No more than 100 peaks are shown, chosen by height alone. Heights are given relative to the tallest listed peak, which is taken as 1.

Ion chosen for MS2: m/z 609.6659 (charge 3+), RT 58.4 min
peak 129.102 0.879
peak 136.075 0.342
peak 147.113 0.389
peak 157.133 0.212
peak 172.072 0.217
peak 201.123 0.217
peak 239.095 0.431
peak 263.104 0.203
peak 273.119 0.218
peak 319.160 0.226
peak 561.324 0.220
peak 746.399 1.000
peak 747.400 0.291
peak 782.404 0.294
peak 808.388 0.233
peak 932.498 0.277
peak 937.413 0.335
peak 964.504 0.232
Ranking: {"VENPKDVLSVGQDVTVK": "fairly confident"}
Mods: none | Mass error: -1.5 ppm | Explained intensity: 61% | Bonds covered: 5 of 16 | Source protein: 30S ribosomal protein S1 (rpsA, A0AAX1K3H4) | Location: 316-332 | Taxon: Streptococcus mutans
Peak annotations: 129.102 is y1-H2O, 147.113 is y1, 201.123 is a2, 561.324 is y5, 746.399 is y7, 747.400 is y7 M+1, 782.404 is b7, 932.498 is y9, 964.504 is b9-H2O

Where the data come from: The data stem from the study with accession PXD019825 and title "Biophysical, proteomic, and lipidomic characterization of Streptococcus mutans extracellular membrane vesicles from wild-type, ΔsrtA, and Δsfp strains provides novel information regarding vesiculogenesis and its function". The biological source of the sample is Streptococcus mutans serotype C. The sample: material: cytoplasmic membrane; medium: Terleckyj defined medium; genotype: sfp deletion. Proteins were proteolysed with trypsin. Spectrometer: Q Exactive HF.